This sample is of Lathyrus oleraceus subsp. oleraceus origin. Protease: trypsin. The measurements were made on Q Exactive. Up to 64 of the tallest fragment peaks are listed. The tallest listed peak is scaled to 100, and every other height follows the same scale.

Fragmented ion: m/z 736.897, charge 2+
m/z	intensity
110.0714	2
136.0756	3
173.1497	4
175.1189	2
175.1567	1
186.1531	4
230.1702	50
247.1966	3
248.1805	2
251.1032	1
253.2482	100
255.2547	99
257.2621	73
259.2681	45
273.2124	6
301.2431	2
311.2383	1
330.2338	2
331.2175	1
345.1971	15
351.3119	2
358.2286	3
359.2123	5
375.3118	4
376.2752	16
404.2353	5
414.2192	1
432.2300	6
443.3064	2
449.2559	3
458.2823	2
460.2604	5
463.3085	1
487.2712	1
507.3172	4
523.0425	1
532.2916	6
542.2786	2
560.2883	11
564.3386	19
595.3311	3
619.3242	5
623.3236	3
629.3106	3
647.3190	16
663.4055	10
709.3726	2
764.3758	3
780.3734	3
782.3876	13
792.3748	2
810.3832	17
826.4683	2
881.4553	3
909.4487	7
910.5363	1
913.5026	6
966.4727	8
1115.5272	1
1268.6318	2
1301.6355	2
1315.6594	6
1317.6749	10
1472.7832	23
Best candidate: (+229.16)-DSQSYVGMK(+229.16) [firm]
Calculated mass: 1471.7747 Da
Share of listed intensity explained: 38%
Observed mass: 1471.779 Da
Order not fixed by the main ion series: none
Peak identities:
| m/z | ion |
|---|---|
| 136.0756 | Y immonium |
| 230.1702 | whole tag |
| 345.1971 | b1 |
| 376.2752 | y1 |
| 404.2353 | a2 |
| 414.2192 | b2-H2O |
| 432.2300 | b2 |
| 507.3172 | y2 |
| 532.2916 | a3 |
| 542.2786 | b3-H2O |
| 560.2883 | b3 |
| 564.3386 | y3 |
| 619.3242 | a4 |
| 629.3106 | b4-H2O |
| 647.3190 | b4 |
| 663.4055 | y4 |
| 782.3876 | a5 |
| 792.3748 | b5-H2O |
| 810.3832 | b5 |
| 826.4683 | y5 |
| 881.4553 | a6 |
| 909.4487 | b6 |
| 913.5026 | y6 |
| 966.4727 | b7 |
| 1472.7832 | precursor |